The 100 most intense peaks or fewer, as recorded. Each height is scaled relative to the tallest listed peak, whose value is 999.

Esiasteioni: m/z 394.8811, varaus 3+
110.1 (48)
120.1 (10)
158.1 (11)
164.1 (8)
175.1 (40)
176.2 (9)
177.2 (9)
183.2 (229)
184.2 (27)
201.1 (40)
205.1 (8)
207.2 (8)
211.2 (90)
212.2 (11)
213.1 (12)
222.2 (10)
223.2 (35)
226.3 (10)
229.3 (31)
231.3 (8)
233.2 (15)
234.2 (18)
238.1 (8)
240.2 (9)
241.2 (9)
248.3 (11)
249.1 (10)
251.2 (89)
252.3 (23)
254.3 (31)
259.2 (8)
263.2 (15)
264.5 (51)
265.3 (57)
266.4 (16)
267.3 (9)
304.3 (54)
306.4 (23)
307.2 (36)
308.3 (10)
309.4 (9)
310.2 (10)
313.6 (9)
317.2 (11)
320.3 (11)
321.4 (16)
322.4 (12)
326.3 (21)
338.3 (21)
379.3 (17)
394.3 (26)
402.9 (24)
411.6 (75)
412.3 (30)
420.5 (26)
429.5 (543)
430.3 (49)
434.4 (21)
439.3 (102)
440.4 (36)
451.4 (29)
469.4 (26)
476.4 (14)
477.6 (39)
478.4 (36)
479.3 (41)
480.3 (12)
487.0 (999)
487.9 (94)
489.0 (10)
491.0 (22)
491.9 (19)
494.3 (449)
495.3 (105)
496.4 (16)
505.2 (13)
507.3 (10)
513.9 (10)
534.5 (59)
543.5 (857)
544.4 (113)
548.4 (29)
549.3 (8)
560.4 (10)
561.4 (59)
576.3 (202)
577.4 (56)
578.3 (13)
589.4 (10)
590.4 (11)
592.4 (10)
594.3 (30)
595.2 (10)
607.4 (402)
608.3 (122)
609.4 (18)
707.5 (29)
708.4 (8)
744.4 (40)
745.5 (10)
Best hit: PIDLHLDGFR (prob. 0.99)
Mods: none
Molecular formula: C54H83N15O15
Calculated mass: 1181.6193 Da
Share of listed intensity explained: 70%
Bonds covered: 8 of 9
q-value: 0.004
Protein: UDP-N-acetylglucosamine 1-carboxyvinyltransferase (murA, Q6MRK7)
Protein positions: 119-128
Protein's organism: Bdellovibrio bacteriovorus
Neutral mass: 1181.621 Da
Stretches of unproven order: G8-F9
Explained peaks: 487.0 = y8++ | 543.5 = y9++ | 429.5 = y7++ | 494.3 = y4 | 607.4 = y5 | 183.2 = a2 | 576.3 = b5 | 608.3 = y5 13C | 495.3 = y4 13C | 439.3 = b4 | 211.2 = b2 | 577.4 = b5 13C | 110.1 = imm H | 744.4 = y6 | 175.1 = y1 | 440.4 = b4 13C | 402.9 = b7++ | 326.3 = b3 | 745.5 = y6 13C

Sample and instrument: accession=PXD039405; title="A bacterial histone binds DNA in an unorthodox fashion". Conditions of this sample: organism: Bdellovibrio bacteriovorus; material: cells; extract: sucrose gradient top fraction (soluble cytosolic proteins); method: LTQ Orbitrap Velos, CID, 120 min stepped gradient. Proteolysis was carried out with trypsin. Ion dissociation was performed by CID. Expect fragment mass errors of up to 0.5 m/z.